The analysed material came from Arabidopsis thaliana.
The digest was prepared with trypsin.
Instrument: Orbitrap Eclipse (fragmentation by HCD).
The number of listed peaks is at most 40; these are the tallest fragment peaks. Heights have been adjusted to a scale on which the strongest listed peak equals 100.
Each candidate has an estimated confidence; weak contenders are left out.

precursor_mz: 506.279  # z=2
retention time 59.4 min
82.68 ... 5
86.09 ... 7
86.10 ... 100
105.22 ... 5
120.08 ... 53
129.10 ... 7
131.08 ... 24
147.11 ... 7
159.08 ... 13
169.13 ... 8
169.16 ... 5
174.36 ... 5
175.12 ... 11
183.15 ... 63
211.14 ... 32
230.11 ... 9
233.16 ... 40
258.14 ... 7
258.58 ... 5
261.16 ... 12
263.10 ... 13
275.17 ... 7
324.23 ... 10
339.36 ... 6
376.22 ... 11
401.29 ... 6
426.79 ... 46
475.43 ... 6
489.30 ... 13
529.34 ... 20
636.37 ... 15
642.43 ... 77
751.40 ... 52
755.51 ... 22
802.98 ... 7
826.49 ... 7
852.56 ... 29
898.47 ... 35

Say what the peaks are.
imm(L/I) at 86.10, imm(F) at 120.08, y6 at 751.40, a2 at 233.16, y7 at 898.47, y5 at 636.37, y4 at 489.30, int. FD at 263.10, b2 at 261.16, int. TQ at 230.11, y1 at 147.11, y2-17 at 258.14, y1-18 at 129.10, y2 at 275.17

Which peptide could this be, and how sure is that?
IFDFLTQK
How sure: confident, 99%
Also possible: nothing close